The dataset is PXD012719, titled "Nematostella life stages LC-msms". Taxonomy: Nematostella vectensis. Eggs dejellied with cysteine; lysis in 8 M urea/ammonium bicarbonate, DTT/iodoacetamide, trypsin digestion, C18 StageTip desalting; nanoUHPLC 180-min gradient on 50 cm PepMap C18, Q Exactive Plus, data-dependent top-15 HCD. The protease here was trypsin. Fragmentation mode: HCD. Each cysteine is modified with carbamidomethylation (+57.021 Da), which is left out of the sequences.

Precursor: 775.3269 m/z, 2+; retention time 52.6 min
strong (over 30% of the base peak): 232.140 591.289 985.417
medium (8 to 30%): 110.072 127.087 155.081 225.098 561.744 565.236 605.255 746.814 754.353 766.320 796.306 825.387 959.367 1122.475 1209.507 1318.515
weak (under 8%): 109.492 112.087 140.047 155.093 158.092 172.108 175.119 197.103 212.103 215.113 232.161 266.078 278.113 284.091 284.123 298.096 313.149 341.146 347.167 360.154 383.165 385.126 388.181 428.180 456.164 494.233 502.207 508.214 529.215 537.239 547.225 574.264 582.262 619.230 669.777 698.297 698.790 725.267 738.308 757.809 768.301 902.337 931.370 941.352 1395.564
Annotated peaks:
- 175.119: y1 +R
- 232.140: y2 +G
- 347.167: y3 +D
- 494.233: y4 +F
- 591.289: y5 +P
- 754.353: y6 +Y
- 825.387: y7 +A
- 985.417: y8 +C
- 1122.475: y9 +H
- 561.744: y9^2
- 1209.507: y10 +S
- 605.255: y10^2
- 669.777: y11^2 +E
- 1395.564: y12 +G
- 698.297: y12^2
- 746.814: y13^2 +P
- 155.081: b2 +GP
- 212.103: b3 +G
- 341.146: b4 +E
- 428.180: b5 +S
- 565.236: b6 +H
- 725.267: b7 +C
- 796.306: b8 +A
- 959.367: b9 +Y
- 1318.515: b12 +PFD
- 158.092: y1-NH3
- 215.113: y2-NH3
- 574.264: y5-NH3
- 738.308: y13-NH3^2
- 547.225: b6-H2O
- 941.352: b9-H2O
- 127.087: a2
- 313.149: a4
- 537.239: a6
- 931.370: a9
- 766.320: p-H2O^2
- 197.103: int SH-CO
- 225.098: int SH
- 284.123: int PGE
- 298.096: int HC
- 360.154: int PFD
- 385.126: int SHC
- 456.164: int SHCA
- 508.214: int PGESH
- 110.072: H immonium
- 112.087: R-NH3 immonium
Plausible peptides:
- GPGESHCAYPFDGR (secure)
Modifications: only the fixed ones
Formula: C66H92N20O22S
Calculated mass: 1548.6416 Da
Mass error: -1.5 ppm
Bond coverage: 13 of 13
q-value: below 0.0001
Species: Nematostella vectensis
Precursor neutral mass: 1548.639 Da
Order not shown by the fragments: none